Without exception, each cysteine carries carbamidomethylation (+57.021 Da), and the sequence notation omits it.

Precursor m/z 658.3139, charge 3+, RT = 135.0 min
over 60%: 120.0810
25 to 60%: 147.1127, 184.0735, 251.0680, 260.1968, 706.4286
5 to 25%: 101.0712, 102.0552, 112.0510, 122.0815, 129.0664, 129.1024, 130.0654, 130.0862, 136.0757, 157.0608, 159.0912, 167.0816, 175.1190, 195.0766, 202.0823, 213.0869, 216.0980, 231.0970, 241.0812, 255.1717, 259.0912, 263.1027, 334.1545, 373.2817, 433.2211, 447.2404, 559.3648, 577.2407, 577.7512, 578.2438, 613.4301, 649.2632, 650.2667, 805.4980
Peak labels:
147.1127 → y1
260.1968 → y2
373.2817 → y3
559.3648 → y4
706.4286 → y5
805.4980 → y6
259.0912 → b2
129.1024 → y1-18
130.0862 → y1-17
241.0812 → b2-18
102.0552 → a1
231.0970 → a2
184.0735 → internal-SN-18
202.0823 → internal-SN
216.0980 → internal-SQ
263.1027 → internal-FD
334.1545 → internal-FW
433.2211 → internal-VFW
447.2404 → internal-FWL
101.0712 → imm. Q
120.0810 → imm. F
159.0912 → imm. W
Proposed sequence: EEFDSNSGSSQVFWLLK (probable)
Mods: none
Chemical formula: C89H129N21O30
Precursor mass error: -0.8 ppm
Share of listed intensity explained: 70%
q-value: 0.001
Taxon: Chlorella vulgaris
Measured neutral mass: 1971.920 Da
Residues the ladder does not order: F3-Q11

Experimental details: Sampled organism(s): Chlorella vulgaris. Sample conditions: material: whole cells; treatment: spark discharge; extract: pellet; time: directly processed. Proteolysis was carried out with trypsin. Spectra were acquired by HCD fragmentation; the instrument was Q Exactive.